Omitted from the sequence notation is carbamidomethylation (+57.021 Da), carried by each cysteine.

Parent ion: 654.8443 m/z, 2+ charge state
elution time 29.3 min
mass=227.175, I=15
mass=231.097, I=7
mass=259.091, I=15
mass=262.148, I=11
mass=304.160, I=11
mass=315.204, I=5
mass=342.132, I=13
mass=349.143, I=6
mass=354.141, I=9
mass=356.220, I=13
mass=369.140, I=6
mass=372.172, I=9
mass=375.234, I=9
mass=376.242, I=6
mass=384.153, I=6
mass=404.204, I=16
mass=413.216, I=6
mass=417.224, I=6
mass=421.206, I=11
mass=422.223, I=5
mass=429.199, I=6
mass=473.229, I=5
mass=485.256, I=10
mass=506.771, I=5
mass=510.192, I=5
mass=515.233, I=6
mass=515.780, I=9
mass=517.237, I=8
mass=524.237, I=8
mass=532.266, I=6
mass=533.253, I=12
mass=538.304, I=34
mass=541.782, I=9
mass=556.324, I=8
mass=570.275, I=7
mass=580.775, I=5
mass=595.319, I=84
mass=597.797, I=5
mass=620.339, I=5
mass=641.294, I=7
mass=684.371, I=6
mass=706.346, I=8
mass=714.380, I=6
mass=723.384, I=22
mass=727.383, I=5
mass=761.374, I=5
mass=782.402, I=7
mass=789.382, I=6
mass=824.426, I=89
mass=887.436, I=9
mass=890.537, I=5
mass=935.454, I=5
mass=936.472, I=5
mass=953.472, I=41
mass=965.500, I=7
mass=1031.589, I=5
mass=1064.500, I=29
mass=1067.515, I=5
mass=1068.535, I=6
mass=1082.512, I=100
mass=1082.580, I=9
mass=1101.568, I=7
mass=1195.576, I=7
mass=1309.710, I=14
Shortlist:
1. LLEETQGYISR: very high
Formula: C57H93N15O20; Mass error: +1.5 ppm; Matched intensity: 65%; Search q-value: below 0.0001; Observed mass: 1307.674 Da
Peak identities: 1082.512: y9, 824.426: y7, 595.319: y5, 953.472: y8, 538.304: y4, 1064.500: y9-H2O, 723.384: y6, 404.204: y7-NH3++, 227.175: b2, 259.091: EE internal, 356.220: b3, 533.253: y9-NH3++, 421.206: GYIS internal, 262.148: y2, 485.256: b4, 375.234: y3, 706.346: y6-NH3, 231.097: ET internal, 1195.576: y10, 714.380: b6, 935.454: y8-H2O

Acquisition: Sample from Caulobacter vibrioides NA1000. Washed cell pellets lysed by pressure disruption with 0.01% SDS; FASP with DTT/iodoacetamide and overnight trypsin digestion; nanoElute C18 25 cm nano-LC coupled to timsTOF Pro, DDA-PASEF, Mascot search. Conditions of this sample: strain: NA1000; material: whole cells. Proteolysis: trypsin. Run on timsTOF Pro.